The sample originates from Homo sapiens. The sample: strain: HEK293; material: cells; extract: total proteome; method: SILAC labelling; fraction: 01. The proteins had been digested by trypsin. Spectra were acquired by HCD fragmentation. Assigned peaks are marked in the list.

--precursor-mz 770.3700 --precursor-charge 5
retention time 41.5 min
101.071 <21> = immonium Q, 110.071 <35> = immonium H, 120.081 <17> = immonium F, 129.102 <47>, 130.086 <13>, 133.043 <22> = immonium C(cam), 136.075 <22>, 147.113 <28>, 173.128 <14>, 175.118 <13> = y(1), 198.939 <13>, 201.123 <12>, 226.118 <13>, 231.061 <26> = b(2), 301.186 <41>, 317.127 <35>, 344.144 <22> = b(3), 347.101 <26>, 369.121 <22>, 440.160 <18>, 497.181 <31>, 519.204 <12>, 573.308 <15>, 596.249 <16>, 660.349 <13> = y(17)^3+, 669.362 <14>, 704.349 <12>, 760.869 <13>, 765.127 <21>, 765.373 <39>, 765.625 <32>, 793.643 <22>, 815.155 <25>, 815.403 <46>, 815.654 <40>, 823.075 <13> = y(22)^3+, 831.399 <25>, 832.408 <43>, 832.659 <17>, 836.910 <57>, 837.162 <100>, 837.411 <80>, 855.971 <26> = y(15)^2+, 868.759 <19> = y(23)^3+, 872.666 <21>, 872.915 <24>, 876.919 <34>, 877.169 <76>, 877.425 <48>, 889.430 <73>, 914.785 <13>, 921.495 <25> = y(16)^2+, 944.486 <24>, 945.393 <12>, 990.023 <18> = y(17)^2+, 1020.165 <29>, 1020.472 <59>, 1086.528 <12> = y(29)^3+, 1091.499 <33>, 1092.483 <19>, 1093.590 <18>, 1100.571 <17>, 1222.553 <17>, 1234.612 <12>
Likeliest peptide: DDLC[Carbamidomethyl]SSLSQTHHGQSTDHMAVSRPSVIQHVQSFR [90%]
Modifications: carbamidomethylation on C4
Precursor error: +5.8 ppm
Matched intensity: 16%
Backbone bonds with an ion: 9 of 33
Source protein: AT-rich interactive domain-containing protein 5B (ARID5B, Q14865)
Location: 726-759
Neutral mass: 3846.814 Da
Order not shown by the fragments: C4-S5, S6-H11, G13-D17, A20-F33